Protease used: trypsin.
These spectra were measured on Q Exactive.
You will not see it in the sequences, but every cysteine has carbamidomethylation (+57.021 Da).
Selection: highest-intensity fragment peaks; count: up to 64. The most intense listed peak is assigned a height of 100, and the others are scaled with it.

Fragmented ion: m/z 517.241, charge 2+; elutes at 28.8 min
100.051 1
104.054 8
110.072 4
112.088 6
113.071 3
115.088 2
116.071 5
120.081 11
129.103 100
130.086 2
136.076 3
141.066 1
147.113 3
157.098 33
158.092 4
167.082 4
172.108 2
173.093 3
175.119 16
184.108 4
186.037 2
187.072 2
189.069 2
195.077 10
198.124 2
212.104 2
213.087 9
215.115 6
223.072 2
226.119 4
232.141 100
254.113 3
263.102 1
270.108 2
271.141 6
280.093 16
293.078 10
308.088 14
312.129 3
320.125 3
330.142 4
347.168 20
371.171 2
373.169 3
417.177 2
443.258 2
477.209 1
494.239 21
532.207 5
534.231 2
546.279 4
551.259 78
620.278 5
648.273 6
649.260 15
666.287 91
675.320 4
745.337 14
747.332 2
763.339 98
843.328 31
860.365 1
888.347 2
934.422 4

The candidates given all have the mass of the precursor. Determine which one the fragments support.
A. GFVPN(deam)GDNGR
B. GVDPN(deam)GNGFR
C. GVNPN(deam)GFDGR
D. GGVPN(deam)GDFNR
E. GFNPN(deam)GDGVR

Result: C, GVNPN(deam)GFDGR. b and y ions with a match: 2 for A, 2 for B, 9 for C, 2 for D and 1 for E.

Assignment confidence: almost certain
Annotation:
y1: 175.119
y2: 232.141
y3: 347.168
y4: 494.239
y5: 551.259
y6: 666.287
y7: 763.339
b2: 157.098
b3: 271.141
y1-NH3: 158.092
y2-NH3: 215.115
y3-NH3: 330.142
y4-NH3: 477.209
y5-NH3: 534.231
y6-H2O: 648.273
y6-NH3: 649.260
y7-H2O++: 373.169
b3-NH3: 254.113
a2: 129.103
NP-CO internal: 184.108
NP internal: 212.104
PN(deam) internal: 213.087
FD internal: 263.102
PN(deam)G internal: 270.108
N(deam)GF internal: 320.125
PN(deam)GF internal: 417.177
PN(deam)GFD internal: 532.207
R-NH3 immonium: 112.088
F immonium: 120.081